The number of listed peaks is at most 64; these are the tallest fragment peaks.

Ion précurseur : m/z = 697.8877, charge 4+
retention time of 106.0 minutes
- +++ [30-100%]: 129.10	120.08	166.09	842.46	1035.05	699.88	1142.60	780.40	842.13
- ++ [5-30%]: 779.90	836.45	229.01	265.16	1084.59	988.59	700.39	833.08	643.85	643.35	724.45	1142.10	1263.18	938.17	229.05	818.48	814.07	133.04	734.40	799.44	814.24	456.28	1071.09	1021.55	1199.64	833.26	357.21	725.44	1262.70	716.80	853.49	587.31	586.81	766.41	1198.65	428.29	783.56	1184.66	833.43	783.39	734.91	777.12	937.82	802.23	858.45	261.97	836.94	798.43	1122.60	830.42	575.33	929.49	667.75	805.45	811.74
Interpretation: KIDVPANRYDLLC(+57.02)LEGLVRGLQVF
Probability: 99%
Elemental formula: C126H206N34O35S
Calculated monoisotopic mass: 2787.5106 Da
Explained intensity: 47%
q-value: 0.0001
Protein's organism: Homo sapiens
Order not fixed by the main ion series: K1-D3, P5-D10, V18-G20
Labelled peaks: 120.08 (imm. F) | 166.09 (y1+) | 842.46 (b22+++ 13C) | 699.88 (b12++) | 1142.60 (b20++ 13C) | 842.13 (b22+++) | 779.90 (b13++) | 836.45 (b14++) | 265.16 (y2+) | 988.59 (y9+) | 643.35 (b11++) | 1142.10 (b20++) | 818.48 (y7+) | 133.04 (imm. C(cam)) | 799.44 (b21+++) | 456.28 (b4+) | 357.21 (b3+) | 1262.70 (b22++) | 587.31 (b10++ 13C) | 586.81 (b10++) | 1198.65 (b21++) | 428.29 (a4+) | 929.49 (b16++)

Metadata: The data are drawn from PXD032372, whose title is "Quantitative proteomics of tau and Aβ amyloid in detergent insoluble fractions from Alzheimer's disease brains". Taxonomy: Homo sapiens. Experimental condition: material: frontal cortex; clinical group: Alzheimer's disease. The protease here was Lys-N. Acquisition: HCD on Orbitrap Eclipse.